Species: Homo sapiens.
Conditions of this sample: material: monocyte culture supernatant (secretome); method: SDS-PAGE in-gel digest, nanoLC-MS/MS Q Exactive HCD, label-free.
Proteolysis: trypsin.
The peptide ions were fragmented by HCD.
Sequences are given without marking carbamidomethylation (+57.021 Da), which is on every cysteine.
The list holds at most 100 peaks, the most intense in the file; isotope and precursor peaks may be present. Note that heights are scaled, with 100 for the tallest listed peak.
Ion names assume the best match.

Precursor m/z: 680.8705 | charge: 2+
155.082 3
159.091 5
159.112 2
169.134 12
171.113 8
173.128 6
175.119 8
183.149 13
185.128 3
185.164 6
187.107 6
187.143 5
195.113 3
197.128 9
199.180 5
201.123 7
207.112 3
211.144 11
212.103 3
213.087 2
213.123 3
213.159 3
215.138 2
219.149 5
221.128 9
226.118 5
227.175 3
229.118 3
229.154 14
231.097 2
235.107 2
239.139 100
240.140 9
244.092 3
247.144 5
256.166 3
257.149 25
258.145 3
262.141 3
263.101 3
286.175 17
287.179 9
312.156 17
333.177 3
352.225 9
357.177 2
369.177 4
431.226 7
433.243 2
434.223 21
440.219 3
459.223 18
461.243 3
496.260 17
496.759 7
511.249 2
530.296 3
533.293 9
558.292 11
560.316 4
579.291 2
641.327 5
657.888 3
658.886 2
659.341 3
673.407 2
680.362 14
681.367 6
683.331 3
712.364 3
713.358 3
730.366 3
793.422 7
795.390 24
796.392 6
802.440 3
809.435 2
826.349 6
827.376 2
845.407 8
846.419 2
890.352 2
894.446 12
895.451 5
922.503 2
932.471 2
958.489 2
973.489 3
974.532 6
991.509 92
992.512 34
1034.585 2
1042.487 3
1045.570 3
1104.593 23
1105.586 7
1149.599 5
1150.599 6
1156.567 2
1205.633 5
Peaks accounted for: 262.141 = y2 +DK, 333.177 = y3 +A, 434.223 = y4 +T, 533.293 = y5 +V, 795.390 = y7 +DF, 894.446 = y8 +V, 991.509 = y9 +P, 496.260 = y9^2, 1104.593 = y10 +L, 1205.633 = y11 +T, 257.149 = b2 +[Acetyl]-IT, 973.489 = y9-18, 239.139 = b2-18, 352.225 = b3-18, 229.154 = a2, 169.134 = internal-PV-28, 173.128 = internal-VT-28, 183.149 = internal-LP-28, 187.143 = internal-TL-28, 197.128 = internal-PV, 201.123 = internal-VT, 211.144 = internal-LP, 215.138 = internal-TL, 219.149 = internal-FV-28, 235.107 = internal-DF-28, 247.144 = internal-FV, 263.101 = internal-DF, 312.156 = internal-PVD, 459.223 = internal-PVDF, 558.292 = internal-PVDFV, 659.341 = internal-PVDFVT, 240.140 = b2-18 isotope, 496.759 = y9^2 isotope, 796.392 = y7 isotope, 895.451 = y8 isotope, 992.512 = y9 isotope
Interpretation: [Acetyl]-ITLPVDFVTADK
Match confidence: secure
Modified residues: acetylation on the N-terminus; Molecular formula: C63H101N13O20; Calculated monoisotopic mass: 1359.7286 Da; Matched intensity: 67%; Bonds covered: 9 of 11; Taxon: Homo sapiens; Neutral mass: 1359.726 Da